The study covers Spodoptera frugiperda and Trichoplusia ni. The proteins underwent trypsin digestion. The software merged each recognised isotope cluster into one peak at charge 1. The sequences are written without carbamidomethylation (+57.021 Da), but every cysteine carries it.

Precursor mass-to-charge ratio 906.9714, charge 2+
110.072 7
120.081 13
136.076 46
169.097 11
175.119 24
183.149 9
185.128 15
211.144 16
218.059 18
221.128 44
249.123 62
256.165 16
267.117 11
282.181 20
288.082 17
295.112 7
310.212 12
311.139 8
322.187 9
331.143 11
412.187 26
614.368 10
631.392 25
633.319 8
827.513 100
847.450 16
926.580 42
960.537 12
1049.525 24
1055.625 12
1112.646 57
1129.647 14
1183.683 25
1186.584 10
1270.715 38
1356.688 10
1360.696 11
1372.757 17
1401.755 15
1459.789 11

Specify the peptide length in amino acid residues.
Peptide length = 16 residues.

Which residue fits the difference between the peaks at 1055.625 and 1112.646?
The separation is 57.021, consistent with glycine (G) at residue mass 57.021.

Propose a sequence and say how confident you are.
TFYMSAGEVPVPIVFR - 99%

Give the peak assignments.
y7 (827.513), b2 (249.123), y10 (1112.646), imm Y (136.076), a2 (221.128), y8 (926.580), y12 (1270.715), b3 (412.187), y5 (631.392), y11 (1183.683), y1 (175.119), internal PI (211.144), y13 (1401.755), imm F (120.081), internal VPI (310.212), y9 (1055.625), internal YM-CO (267.117), y5-NH3 (614.368), internal PI-CO (183.149), y2 (322.187), internal FY (311.139), internal YM (295.112)

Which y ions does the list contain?
y1, y2, y5, y7, y8, y9, y10, y11, y12 and y13.

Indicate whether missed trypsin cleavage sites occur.
The peptide contains none.

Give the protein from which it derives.
Pyruvate dehydrogenase E1 component subunit beta (SFRICE_029404, A0A2H1V0P1, Spodoptera frugiperda), residues 130 to 145; number of other genes with the same peptide: 1.